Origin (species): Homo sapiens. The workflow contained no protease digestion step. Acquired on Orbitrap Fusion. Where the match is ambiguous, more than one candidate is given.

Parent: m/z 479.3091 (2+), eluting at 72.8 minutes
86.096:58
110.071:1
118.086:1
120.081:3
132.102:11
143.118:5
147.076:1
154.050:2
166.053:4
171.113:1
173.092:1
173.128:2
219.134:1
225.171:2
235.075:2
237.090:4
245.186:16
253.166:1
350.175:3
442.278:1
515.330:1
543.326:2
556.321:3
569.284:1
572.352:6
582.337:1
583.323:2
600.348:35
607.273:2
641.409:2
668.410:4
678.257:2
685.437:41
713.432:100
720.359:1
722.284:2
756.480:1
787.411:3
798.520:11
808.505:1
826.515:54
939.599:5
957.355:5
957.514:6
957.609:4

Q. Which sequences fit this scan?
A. RLTATGILL (confident)

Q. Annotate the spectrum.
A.
86.096  L/I immonium
132.102  y1
143.118  int GI-CO
171.113  int GI
173.092  int TA
245.186  y2
253.166  b2-NH3
442.278  b4
515.330  a5
543.326  b5
572.352  a6
582.337  b6-H2O
583.323  b6-NH3
600.348  b6
685.437  a7
713.432  b7
798.520  a8
808.505  b8-H2O
826.515  b8
957.609  prec

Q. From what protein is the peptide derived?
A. Tribbles homolog 3 (TRIB3, Q96RU7), residues 303 to 311.